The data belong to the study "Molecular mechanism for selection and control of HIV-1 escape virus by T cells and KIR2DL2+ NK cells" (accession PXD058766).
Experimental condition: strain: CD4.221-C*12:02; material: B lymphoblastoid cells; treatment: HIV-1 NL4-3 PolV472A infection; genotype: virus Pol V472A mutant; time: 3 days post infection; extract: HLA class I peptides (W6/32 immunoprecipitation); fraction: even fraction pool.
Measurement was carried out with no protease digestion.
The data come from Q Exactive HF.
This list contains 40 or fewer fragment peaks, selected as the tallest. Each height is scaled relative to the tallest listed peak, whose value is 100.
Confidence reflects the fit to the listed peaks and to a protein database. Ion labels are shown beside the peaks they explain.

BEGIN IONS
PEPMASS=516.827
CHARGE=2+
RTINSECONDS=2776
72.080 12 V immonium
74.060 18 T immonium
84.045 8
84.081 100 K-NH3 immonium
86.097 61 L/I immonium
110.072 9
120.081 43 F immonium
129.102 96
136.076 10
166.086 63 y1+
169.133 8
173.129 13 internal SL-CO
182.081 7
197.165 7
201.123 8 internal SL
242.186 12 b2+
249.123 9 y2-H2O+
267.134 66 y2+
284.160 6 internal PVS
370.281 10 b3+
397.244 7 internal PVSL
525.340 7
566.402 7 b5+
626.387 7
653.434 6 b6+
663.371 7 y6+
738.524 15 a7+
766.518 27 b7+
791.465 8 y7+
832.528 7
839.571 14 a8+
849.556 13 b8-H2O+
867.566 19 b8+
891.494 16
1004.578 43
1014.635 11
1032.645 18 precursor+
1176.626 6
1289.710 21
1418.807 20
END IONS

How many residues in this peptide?
9 residues long.

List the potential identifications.
  KIKPVSLTF (very strong, 99%)

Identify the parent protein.
Lymphocyte antigen 75 (LY75, O60449, Homo sapiens), residues 965 to 973.

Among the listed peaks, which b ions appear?
b2, b3, b5, b6, b7 and b8.